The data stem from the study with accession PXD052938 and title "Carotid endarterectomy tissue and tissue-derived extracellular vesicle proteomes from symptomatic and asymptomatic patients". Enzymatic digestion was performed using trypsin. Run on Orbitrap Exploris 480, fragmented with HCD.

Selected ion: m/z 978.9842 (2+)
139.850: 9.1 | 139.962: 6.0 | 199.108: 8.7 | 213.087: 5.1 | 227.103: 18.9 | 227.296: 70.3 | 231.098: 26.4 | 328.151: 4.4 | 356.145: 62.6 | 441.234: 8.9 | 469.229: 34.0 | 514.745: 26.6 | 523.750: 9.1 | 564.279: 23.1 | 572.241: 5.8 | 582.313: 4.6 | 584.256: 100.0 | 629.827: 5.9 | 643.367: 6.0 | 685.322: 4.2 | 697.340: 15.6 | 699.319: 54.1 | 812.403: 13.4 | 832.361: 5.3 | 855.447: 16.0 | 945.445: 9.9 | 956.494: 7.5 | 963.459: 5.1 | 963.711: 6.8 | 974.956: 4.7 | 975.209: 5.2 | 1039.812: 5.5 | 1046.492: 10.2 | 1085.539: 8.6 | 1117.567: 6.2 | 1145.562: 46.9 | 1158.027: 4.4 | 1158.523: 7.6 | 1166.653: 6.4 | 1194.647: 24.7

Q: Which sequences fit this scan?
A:
* RGNEDIM(+15.99)ITVIPEEIDP (prob. 0.99)

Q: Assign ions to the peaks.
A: 199.108 -> PE-28 internal; 213.087 -> y2-18; 227.103 -> PE internal; 231.098 -> y2; 356.145 -> PEE internal; 469.229 -> IPEE internal; 514.745 -> b9-18^2; 523.750 -> b9^2; 564.279 -> b10-18^2; 572.241 -> b5; 584.256 -> y5-18; 629.827 -> b11^2; 685.322 -> b6; 699.319 -> y6; 812.403 -> y7; 832.361 -> b7; 945.445 -> b8; 1046.492 -> b9; 1117.567 -> a10; 1145.562 -> b10; 1194.647 -> b11-64

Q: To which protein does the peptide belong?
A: Serine protease HTRA1 (HTRA1, Q92743), residues 464 to 480.